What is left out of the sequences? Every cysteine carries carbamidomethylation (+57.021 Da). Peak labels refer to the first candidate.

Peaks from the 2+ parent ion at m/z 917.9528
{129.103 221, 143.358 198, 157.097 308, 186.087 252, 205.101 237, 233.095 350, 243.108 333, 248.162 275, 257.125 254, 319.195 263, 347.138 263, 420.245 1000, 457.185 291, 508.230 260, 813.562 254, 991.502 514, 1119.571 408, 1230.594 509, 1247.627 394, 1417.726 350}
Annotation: 248.162 (y2 +TK), 319.195 (y3 +A), 420.245 (y4 +T), 991.502 (y9), 1119.571 (y10 +Q), 1247.627 (y11 +Q), 1417.726 (y13 +GL), 233.095 (b2 +TM), 347.138 (b3 +N), 129.103 (y1-H2O), 1230.594 (y11-NH3), 457.185 (b5-H2O), 205.101 (a2), 186.087 (int NA), 243.108 (int NAG), 257.125 (int QQ)
Hits:
#1 TMNAGLQQTNEQVTATK [99%]
Modifications: none
Monoisotopic mass: 1833.8891 Da
Mass error: +1.1 ppm
Share of listed intensity explained: 85%
Cleavages seen: 9 of 16
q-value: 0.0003
Species: Nematostella vectensis
Stretches of unproven order: T1-M2, G5-L6, T9-V13, T16-K17

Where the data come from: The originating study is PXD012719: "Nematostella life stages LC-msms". Derived from Nematostella vectensis. Proteins were proteolysed with trypsin. Acquisition was done on Q Exactive. The peak lists were processed by MaxQuant, which moves fragments of known charge to their 1+ m/z.